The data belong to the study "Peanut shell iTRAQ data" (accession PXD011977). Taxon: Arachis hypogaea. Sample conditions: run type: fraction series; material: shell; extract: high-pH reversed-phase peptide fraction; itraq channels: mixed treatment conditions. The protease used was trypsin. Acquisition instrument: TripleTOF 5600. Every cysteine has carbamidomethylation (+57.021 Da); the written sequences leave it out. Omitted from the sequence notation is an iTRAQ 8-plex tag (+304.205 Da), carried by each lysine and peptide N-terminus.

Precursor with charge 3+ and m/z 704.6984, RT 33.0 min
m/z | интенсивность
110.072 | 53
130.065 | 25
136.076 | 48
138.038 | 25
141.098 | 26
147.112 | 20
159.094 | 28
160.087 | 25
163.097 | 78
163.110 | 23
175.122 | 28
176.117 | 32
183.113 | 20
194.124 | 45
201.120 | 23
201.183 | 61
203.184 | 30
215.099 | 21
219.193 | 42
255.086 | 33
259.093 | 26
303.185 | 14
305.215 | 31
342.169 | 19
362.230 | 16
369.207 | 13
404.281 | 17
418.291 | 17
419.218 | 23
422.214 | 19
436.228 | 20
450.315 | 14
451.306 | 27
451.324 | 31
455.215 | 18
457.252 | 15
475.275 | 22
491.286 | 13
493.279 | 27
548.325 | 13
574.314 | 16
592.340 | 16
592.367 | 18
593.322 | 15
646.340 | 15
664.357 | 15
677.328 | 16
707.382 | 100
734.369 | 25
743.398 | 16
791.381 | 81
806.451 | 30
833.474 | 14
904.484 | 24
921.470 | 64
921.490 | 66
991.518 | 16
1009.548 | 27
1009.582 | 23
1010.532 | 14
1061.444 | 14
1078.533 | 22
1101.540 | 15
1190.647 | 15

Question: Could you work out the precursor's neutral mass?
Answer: 2111.073 Da, i.e. (m/z − 1.00728) × 3.

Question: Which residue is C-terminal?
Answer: Arginine (R)

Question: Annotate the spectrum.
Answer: y(1) 175.122; y(6) 677.328; y(7) 734.369; y(8) 791.381; y(9) 904.484; y(10) 991.518; y(11) 1078.533; b(3) 592.367; b(4) 707.382; b(5) 806.451; b(6) 921.490; b(2)-H2O 475.275; b(9)-H2O 1190.647; tag ion 305.215

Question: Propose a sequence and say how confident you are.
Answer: STVDVDLSSLGGGMNISR (confidence 0.99)